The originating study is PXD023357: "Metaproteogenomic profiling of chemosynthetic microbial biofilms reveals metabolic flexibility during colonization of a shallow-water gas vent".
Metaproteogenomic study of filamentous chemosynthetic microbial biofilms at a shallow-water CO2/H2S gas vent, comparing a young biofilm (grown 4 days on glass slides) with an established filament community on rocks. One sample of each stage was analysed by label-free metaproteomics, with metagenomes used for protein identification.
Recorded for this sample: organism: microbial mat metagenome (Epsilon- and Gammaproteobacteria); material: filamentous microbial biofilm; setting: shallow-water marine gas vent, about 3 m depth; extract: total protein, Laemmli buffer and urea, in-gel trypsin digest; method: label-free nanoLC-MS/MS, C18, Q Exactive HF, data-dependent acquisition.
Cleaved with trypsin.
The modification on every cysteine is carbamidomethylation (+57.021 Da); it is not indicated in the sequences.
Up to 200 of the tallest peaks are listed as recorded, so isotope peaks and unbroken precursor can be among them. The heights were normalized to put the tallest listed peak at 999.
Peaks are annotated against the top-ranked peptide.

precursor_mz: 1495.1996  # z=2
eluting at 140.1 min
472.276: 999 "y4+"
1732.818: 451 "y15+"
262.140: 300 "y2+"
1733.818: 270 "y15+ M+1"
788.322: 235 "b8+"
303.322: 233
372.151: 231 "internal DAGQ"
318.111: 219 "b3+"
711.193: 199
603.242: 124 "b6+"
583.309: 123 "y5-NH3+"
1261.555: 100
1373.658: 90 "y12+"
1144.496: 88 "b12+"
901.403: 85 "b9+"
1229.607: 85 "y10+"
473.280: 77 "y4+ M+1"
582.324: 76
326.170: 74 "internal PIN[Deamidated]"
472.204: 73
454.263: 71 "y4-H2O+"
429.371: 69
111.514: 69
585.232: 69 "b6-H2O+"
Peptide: MDAVDAGQIEGGLPFDGSSIENWQPIN[Deamidated]K
Conf.: 90%
Modifications: deamidation on N27 | Share of listed intensity explained: 81% | Bonds covered: 10 of 27 | Neutral mass: 2988.385 Da